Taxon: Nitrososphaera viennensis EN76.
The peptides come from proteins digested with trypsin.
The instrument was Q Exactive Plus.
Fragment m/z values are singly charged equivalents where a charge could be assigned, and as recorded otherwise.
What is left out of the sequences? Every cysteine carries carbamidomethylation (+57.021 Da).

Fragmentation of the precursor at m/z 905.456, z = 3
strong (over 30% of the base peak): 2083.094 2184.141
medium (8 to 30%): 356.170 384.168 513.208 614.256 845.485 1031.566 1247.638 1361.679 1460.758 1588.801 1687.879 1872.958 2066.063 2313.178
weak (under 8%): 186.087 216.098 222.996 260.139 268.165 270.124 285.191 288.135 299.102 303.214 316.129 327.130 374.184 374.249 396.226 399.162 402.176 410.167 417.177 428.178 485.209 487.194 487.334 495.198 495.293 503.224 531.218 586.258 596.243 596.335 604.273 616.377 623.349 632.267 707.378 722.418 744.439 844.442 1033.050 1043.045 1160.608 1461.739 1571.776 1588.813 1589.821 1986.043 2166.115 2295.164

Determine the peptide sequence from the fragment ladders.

Precursor record: m/z 905.456 | charge 3+ | neutral mass 2713.346 Da.

y ions, from the C-terminus, starting at water plus a proton (19.018):
y2 303.214: +284.196 = tentatively K + R, order unknown
y3 374.249: +71.035 = A
y4 487.334: +113.085 = L/I
y5 616.377: +129.043 = E
y6 744.439: +128.062 = Q
y7 845.485: +101.046 = T
y8 1031.566: +186.081 = W
y9 1160.608: +129.042 = E
y10 1247.638: +87.030 = S
y11 1361.679: +114.041 = N
y12 1460.758: +99.079 = V
y13 1588.813: +128.055 = Q
y14 1687.879: +99.066 = V
y16 1872.958: +185.079 = tentatively A + N, or G + Q, order unknown
y17 1986.043: +113.085 = L/I
y18 2083.094: +97.051 = P
y19 2184.141: +101.047 = T
y20 2313.178: +129.037 = E
Last y ion to MH+: 401.18 = a gap, left open

b ladder as read from the N-terminus, with a proton (1.007) as the base:
b? 216.098: +215.091 = tentatively N + T, or Q + S, order unknown
b? 402.176: +186.078 = W
b? 531.218: +129.042 = E
b? 632.267: +101.049 = T

Together the steps give <215.091>WETPL<185.079>VQVNSEWTQELA<284.196>, with each open stretch written as its mass. L is written for L/I.

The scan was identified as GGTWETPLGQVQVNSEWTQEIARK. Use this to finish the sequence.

GGT accounts for the 215.091 gap (calc. 215.091).
GQ accounts for the 185.079 gap (calc. 185.080).
RK accounts for the 284.196 gap (calc. 284.196).
Total: 2713.346 Da calculated, 2713.346 Da from the precursor.

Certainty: 99%
Fragment matches: 303.214: y2 | 374.249: y3 | 487.334: y4 | 616.377: y5 | 744.439: y6 | 845.485: y7 | 1031.566: y8 | 1160.608: y9 | 1247.638: y10 | 1361.679: y11 | 1460.758: y12 | 1588.813: y13 | 1687.879: y14 | 844.442: y14(2+) | 1872.958: y16 | 1986.043: y17 | 2083.094: y18 | 2184.141: y19 | 2313.178: y20 | 216.098: b3 | 402.176: b4 | 531.218: b5 | 632.267: b6 | 1571.776: y13-NH3 | 2066.063: y18-NH3 | 1033.050: y18-H2O(2+) | 2166.115: y19-H2O | 2295.164: y20-H2O | 384.168: b4-H2O | 513.208: b5-H2O | 614.256: b6-H2O | 374.184: a4 | 503.224: a5 | 604.273: a6 | 186.087: GQ internal | 260.139: TW-CO internal | 268.165: PLG internal | 270.124: TW-H2O internal | 288.135: TW internal | 316.129: WE internal | 396.226: PLGQ internal | 417.177: TWE internal | 495.293: PLGQV internal | 623.349: PLGQVQ internal